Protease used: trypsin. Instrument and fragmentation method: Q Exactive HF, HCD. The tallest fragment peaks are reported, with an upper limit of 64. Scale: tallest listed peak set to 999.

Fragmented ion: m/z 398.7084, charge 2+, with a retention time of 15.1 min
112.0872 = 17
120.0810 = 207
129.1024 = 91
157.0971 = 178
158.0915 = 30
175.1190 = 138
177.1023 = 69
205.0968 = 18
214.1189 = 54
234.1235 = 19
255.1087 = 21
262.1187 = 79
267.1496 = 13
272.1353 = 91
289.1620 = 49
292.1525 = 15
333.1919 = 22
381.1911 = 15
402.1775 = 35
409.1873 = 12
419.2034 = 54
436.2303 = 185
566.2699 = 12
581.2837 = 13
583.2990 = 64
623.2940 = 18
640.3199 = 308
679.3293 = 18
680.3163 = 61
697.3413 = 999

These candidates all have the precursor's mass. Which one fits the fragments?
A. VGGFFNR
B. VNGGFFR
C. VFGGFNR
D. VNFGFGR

Option A. Matched fragment ions of the b and y series: 9 for A, 5 for B, 4 for C and 6 for D.

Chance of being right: 99%
Assignments:
- immonium R-NH3, 112.0872
- immonium F, 120.0810
- a2, 129.1024
- b2, 157.0971
- y1-NH3, 158.0915
- y1, 175.1190
- int(GF-CO), 177.1023
- int(GF), 205.0968
- b3, 214.1189
- int(FN-CO), 234.1235
- int(FN), 262.1187
- y2-NH3, 272.1353
- y2, 289.1620
- y4^2, 292.1525
- int(FFN), 409.1873
- y3-NH3, 419.2034
- y3, 436.2303
- y4-NH3, 566.2699
- y4, 583.2990
- y5-NH3, 623.2940
- y5, 640.3199
- y6-NH3, 680.3163
- y6, 697.3413